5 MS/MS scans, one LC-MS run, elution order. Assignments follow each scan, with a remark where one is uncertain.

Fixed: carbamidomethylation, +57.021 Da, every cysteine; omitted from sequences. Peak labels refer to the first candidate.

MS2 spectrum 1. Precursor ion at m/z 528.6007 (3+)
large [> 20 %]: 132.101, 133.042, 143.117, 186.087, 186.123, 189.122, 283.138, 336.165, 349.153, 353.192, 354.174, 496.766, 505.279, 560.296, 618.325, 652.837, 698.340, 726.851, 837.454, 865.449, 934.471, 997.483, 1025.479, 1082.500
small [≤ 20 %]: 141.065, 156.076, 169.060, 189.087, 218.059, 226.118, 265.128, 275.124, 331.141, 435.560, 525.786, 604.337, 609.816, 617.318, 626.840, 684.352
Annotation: 189.122 -> y2 | 132.101 -> y1 | 618.325 -> b12++ | 186.123 -> internal GK | 133.042 -> imm C(cam) | 726.851 -> b14++ | 349.153 -> y3 | 353.192 -> b4-H2O | 496.766 -> b10-NH3++ | 354.174 -> b4-NH3 | 186.087 -> b2 | 505.279 -> b10++ | 698.340 -> b13++ | 218.059 -> internal CG | 169.060 -> b2-NH3 | 226.118 -> b5-NH3++ | 609.816 -> b12-NH3++ | 331.141 -> y3-H2O
Peptide candidates: {"ANGKPQIRSGPECGL": "90%"}
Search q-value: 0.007
Observed mass: 1582.780 Da
Stretches of unproven order: A1-N2, G3-G10, P11-E12

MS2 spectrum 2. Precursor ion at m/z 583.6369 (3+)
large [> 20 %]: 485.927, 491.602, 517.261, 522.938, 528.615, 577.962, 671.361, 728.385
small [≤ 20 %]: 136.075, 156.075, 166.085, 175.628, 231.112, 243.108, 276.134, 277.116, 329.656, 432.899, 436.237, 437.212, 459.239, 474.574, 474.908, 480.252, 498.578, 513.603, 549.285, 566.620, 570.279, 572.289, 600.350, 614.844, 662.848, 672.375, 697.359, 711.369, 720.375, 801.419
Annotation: none
Peptide candidates: unassigned
Observed mass: 1747.889 Da

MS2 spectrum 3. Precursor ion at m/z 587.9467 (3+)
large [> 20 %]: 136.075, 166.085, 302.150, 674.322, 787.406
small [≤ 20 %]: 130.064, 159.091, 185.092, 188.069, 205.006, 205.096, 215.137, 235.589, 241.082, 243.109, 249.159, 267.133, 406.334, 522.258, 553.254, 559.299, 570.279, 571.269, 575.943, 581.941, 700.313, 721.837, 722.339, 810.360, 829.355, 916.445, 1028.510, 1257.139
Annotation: 674.322 -> y5 | 787.406 -> y6 | 302.150 -> y2 | 916.445 -> y7 | 581.941 -> precursor-H2O+++ | 722.339 -> b12-NH3++ | 700.313 -> b6-NH3 | 559.299 -> y4 | 205.096 -> y1 | 829.355 -> b7-NH3 | 570.279 -> b5-H2O | 721.837 -> b12-H2O++ | 159.091 -> imm W | 571.269 -> b5-NH3
Peptide candidates: {"QTKTEEEEIDRTPW": "90%"}
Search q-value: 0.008
Observed mass: 1760.818 Da
Stretches of unproven order: Q1-E7, R11-T12

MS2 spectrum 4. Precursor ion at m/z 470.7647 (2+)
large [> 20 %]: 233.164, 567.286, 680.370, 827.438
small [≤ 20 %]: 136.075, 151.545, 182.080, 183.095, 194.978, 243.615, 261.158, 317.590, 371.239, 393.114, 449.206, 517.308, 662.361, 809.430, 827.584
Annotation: none
Peptide candidates: none found
Observed mass: 939.515 Da

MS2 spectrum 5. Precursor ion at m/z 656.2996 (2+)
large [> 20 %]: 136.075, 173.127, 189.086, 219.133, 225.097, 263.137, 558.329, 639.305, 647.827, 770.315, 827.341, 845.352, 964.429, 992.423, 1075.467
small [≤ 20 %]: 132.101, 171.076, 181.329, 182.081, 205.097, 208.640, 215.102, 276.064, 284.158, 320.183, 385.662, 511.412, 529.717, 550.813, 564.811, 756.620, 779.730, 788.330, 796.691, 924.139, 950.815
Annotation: 219.133 -> y2 | 845.352 -> b10 | 992.423 -> b11 | 225.097 -> b2 | 189.086 -> internal TS | 1075.467 -> b12-H2O | 827.341 -> b10-H2O | 770.315 -> b9-H2O | 964.429 -> a11 | 171.076 -> internal TS-H2O | 788.330 -> b9 | 385.662 -> b9-H2O++ | 132.101 -> y1 | 205.097 -> internal FG | 320.183 -> y3
Peptide candidates: {"HSFGGGTGSGFTSL": "90%"}
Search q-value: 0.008
Observed mass: 1310.585 Da
Stretches of unproven order: H1-S2, F3-S9

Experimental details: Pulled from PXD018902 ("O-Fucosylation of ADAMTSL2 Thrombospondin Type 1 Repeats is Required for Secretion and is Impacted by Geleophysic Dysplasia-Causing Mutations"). Sample origin: Mus musculus. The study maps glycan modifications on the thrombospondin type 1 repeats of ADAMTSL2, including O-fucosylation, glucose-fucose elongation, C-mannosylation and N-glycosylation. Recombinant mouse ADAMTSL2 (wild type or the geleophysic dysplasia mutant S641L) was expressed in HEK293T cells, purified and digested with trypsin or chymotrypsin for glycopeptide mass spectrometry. Recorded for this sample: strain: HEK293T (expression host); material: purified recombinant ADAMTSL2-Myc-6xHis protein. Digested with chymotrypsin. Note that the data were acquired on Q Exactive with HCD fragmentation.